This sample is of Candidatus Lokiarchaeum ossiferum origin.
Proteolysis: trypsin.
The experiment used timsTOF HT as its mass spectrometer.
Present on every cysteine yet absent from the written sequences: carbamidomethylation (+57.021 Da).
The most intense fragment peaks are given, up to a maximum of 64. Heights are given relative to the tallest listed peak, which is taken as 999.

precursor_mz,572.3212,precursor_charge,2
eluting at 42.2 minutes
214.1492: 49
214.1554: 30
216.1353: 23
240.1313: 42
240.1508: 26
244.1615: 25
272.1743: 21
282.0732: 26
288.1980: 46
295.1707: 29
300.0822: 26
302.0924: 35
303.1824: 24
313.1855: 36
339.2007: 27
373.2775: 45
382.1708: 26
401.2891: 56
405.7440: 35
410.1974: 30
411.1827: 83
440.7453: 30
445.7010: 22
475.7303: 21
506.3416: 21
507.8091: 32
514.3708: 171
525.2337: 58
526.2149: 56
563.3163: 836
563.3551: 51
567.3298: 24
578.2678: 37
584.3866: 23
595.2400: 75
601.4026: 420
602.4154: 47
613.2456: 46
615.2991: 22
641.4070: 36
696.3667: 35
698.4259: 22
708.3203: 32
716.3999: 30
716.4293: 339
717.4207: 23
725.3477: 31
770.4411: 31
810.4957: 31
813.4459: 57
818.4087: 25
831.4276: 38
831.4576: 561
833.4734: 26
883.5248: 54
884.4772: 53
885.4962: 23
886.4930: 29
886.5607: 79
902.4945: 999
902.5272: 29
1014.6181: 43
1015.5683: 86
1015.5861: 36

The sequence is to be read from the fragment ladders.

The precursor ion (m/z 572.3212, charge 2+) has a neutral mass of 1142.628 Da.

y ladder, starting at 19.018 for water plus a proton, read from the C-terminus:
y ion 401.2891: +382.2713 = an open gap
y ion 514.3708: +113.0817 = L/I
y ion 601.4026: +87.0318 = S
y ion 716.4293: +115.0267 = D
y ion 831.4576: +115.0283 = D
y ion 902.4945: +71.0369 = A
y ion 1015.5861: +113.0916 = L/I
The last y ion falls 128.05 short of MH+, which corresponds to Q

Together the steps give QLADDSL[gap 382.2713], with each open stretch written as its mass. L is written for L/I.

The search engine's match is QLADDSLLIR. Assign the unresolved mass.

382.2713 = LIR (calculated 382.269)
Its calculated mass is 1142.630 Da, and the precursor gives 1142.628.

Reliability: very strong
Fragment annotation: 214.1554 -> a2; 313.1855 -> b3; 401.2891 -> y3; 411.1827 -> b4-17; 514.3708 -> y4; 525.2337 -> b5-18; 526.2149 -> b5-17; 563.3163 -> precursor-18^2; 601.4026 -> y5; 613.2456 -> b6-17; 698.4259 -> y6-18; 716.4293 -> y6; 725.3477 -> b7-18; 813.4459 -> y7-18; 831.4576 -> y7; 884.4772 -> y8-18; 902.4945 -> y8; 1015.5861 -> y9